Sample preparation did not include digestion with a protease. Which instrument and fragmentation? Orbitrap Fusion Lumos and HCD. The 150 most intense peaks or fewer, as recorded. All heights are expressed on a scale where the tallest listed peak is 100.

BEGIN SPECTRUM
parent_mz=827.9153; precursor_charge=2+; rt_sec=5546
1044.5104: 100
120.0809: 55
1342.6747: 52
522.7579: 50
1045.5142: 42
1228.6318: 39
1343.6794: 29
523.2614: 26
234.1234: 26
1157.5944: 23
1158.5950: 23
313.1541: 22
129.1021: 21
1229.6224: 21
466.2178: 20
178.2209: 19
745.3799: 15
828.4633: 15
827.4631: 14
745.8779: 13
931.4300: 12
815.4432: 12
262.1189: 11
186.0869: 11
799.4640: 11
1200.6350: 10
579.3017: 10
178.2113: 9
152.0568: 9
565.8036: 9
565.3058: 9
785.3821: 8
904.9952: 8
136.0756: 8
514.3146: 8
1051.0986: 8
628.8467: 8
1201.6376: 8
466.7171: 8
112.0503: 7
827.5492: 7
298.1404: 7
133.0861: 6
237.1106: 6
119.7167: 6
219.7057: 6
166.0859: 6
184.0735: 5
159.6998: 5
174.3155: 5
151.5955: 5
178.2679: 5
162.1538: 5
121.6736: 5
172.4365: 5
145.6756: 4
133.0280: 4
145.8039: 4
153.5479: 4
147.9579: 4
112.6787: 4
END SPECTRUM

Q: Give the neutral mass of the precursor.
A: Taking the proton mass 1.00728 off the m/z and then multiplying by 2 gives 1653.816 Da.

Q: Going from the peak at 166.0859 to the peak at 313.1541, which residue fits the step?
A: The distance between the peaks is 147.0682, which fits the residue mass of phenylalanine (F), 147.0684.

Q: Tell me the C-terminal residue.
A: That is phenylalanine (F).

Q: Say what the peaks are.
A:
- 166.0859: y1
- 313.1541: y2
- 514.3146: b4
- 815.4432: b7
- 1044.5104: b9
- 522.7579: b9++
- 1157.5944: b10
- 579.3017: b10++
- 1228.6318: b11
- 1342.6747: b12
- 745.3799: b13++
- 1200.6350: a11
- 186.0869: int AN
- 234.1234: int NF-CO
- 262.1189: int NF
- 120.0809: immonium F
- 523.2614: b9++ isotope
- 745.8779: b13++ isotope
- 1045.5142: b9 isotope
- 1158.5950: b10 isotope
- 1201.6376: a11 isotope
- 1343.6794: b12 isotope

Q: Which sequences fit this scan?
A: LPFRATENDIANFF
Probability correct: 0.99
Other contenders: none close

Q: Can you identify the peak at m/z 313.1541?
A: The peak at m/z 313.1541 is assigned to y2, which represents the last 2 residues (FF), charge 1+.

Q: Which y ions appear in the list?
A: y1 and y2.

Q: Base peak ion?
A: Peak m/z 1044.5104 -> b9: the first 9 residues (LPFRATEND), charge 1+.